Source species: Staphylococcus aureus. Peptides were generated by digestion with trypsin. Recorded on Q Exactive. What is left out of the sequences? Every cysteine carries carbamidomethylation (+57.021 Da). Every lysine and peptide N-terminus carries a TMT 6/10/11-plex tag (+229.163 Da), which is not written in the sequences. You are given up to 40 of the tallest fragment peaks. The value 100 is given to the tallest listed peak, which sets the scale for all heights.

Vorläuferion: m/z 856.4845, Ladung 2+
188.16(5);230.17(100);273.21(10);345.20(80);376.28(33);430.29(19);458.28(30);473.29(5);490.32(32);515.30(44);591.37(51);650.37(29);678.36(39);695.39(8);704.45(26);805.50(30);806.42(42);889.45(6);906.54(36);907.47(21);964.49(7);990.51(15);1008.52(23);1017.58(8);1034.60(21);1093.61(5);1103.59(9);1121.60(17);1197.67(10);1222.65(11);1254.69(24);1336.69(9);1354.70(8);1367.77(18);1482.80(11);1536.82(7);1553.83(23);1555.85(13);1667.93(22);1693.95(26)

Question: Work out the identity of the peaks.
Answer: 376.28 [y1], 490.32 [y2], 591.37 [y3], 704.45 [y4], 805.50 [y5], 906.54 [y6], 1034.60 [y7], 1197.67 [y8], 1254.69 [y9], 1367.77 [y10], 345.20 [b1], 458.28 [b2], 515.30 [b3], 678.36 [b4], 806.42 [b5], 907.47 [b6], 1008.52 [b7], 1121.60 [b8], 1222.65 [b9], 1336.69 [b10], 473.29 [y2-17], 1017.58 [y7-17], 889.45 [b6-18], 990.51 [b7-18], 1103.59 [b8-18], 430.29 [a2], 650.37 [a4], 1093.61 [a8], 230.17 [intact tag]

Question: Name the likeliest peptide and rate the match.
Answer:
1. DLGYQTTLTNK | 99%